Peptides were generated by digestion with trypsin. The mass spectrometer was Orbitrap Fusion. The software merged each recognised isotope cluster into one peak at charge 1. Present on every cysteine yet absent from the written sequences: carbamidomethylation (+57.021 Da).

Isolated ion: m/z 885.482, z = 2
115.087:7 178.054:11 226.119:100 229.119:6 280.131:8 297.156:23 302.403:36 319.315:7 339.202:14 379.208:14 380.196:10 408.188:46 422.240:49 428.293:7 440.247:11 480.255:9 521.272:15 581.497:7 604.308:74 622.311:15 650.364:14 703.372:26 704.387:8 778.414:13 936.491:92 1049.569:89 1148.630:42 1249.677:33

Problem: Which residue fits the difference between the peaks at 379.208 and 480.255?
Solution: The gap is 101.047, which matches threonine (T), residue mass 101.048.

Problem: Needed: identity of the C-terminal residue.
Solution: Arginine, R.

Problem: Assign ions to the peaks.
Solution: 379.208 = y3+ +GFR | 480.255 = y4+ +T | 650.364 = y6+ +GL | 778.414 = y7+ +Q | 936.491 = y9+ +GT | 1049.569 = y10+ +L | 1148.630 = y11+ +V | 1249.677 = y12+ +T | 280.131 = b3+ +[-17.0265]-QAP | 408.188 = b4+ +Q | 521.272 = b5+ +L | 622.311 = b6+ +T | 604.308 = b6-H2O+ | 703.372 = b7-H2O+ | 226.119 = internal PQ | 297.156 = internal APQ | 339.202 = internal PQL | 440.247 = internal PQLT

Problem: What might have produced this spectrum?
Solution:
#1 [-17.0265]-QAPQLTVLGTQGLTGFR: 0.99

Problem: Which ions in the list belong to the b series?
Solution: b3, b4, b5 and b6.

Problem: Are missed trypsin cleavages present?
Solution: Missed sites: 0.

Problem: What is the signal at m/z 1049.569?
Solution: Peak at m/z 1049.569, assigned y10+: the last 10 residues (LGTQGLTGFR), charge 1+.

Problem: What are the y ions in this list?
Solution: y3, y4, y6, y7, y9, y10, y11 and y12.